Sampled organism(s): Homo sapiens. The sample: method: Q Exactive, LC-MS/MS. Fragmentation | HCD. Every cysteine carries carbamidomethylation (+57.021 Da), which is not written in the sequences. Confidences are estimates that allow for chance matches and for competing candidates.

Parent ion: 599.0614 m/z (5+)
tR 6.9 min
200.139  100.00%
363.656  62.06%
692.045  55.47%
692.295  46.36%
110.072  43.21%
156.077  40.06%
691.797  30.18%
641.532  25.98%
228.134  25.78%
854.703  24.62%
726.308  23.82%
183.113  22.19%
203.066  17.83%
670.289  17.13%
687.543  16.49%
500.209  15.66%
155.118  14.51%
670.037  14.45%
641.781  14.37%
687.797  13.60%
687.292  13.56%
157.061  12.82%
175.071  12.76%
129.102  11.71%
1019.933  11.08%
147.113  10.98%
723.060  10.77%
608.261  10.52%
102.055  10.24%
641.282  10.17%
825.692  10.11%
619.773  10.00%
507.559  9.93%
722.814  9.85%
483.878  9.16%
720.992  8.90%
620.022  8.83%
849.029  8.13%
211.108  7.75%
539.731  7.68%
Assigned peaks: 156.077 [y1], 500.209 [y5], 726.308 [y7], 363.656 [y7(2+)], 539.731 [y11(2+)], 608.261 [y12(2+)], 483.878 [y14(3+)], 507.559 [y15(3+)], 825.692 [y24(3+)], 854.703 [y25(3+)], 228.134 [b2], 211.108 [b2-NH3], 200.139 [a2], 175.071 [internal-SD-CO], 203.066 [internal-SD], 102.055 [E immonium], 110.072 [H immonium]
Peptide: NLSDSGEEPRGEAEAPHHGTGHPESAGEH [0.90]
Modified residues: none | Elemental formula: C121H179N41O49 | Calculated monoisotopic mass: 2990.2775 Da | Intensity explained: 52% | Cleavages seen: 10 of 28 | Observed mass: 2990.271 Da | Order not fixed by the main ion series: N1-L2, S3-D4, G6-E14, P16-H17, G19-H22, P23-E24, S25-E28